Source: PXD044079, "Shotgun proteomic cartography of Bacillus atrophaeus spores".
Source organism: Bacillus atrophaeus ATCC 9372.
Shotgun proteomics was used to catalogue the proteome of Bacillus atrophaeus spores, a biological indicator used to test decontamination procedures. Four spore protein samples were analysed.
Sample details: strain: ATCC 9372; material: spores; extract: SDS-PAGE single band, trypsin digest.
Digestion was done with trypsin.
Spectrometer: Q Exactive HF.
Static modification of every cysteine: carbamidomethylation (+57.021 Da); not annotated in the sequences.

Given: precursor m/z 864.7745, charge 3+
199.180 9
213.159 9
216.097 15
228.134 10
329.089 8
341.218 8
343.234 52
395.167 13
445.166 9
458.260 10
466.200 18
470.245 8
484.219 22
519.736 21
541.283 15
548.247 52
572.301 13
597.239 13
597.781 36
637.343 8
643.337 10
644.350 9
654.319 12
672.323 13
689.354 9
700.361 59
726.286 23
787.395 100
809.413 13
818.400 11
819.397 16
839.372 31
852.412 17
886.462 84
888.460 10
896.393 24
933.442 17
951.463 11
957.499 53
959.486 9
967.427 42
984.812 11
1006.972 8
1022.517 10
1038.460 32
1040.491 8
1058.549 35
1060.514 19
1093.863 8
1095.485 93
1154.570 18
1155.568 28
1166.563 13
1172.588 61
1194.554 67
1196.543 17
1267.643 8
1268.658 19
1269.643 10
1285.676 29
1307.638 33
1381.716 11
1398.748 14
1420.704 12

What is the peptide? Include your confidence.
DAAHAMELGAAGVLLNTAVSGANDPVK (confident, 99%)

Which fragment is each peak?
787.395 is y8, 1095.485 is b12, 886.462 is y9, 1194.554 is b13, 1172.588 is y12, 700.361 is y7, 957.499 is y10, 343.234 is y3, 548.247 is b12²⁺, 967.427 is b10, 597.781 is b13²⁺, 1058.549 is y11, 1307.638 is b14, 1038.460 is b11, 839.372 is b8, 1285.676 is y13, 1155.568 is y12-NH3, 896.393 is b9, 726.286 is b7, 484.219 is b10²⁺, 519.736 is b11²⁺, 1268.658 is y13-NH3, 466.200 is b5, 1154.570 is y12-H2O, 216.097 is int. NT, 1398.748 is y14, 597.239 is b6, 395.167 is b4, 1166.563 is a13, 809.413 is b17-H2O²⁺, 572.301 is y5, 1420.704 is b15, 654.319 is b14²⁺, 818.400 is b17²⁺, 1381.716 is y14-NH3, 458.260 is y4, 228.134 is int. LN, 643.337 is y6, 213.159 is int. VL, 470.245 is y10-H2O²⁺, 341.218 is int. LLN

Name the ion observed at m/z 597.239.
At m/z 597.239 the ion is b6, which denotes the first 6 residues (DAAHAM), charge 1+.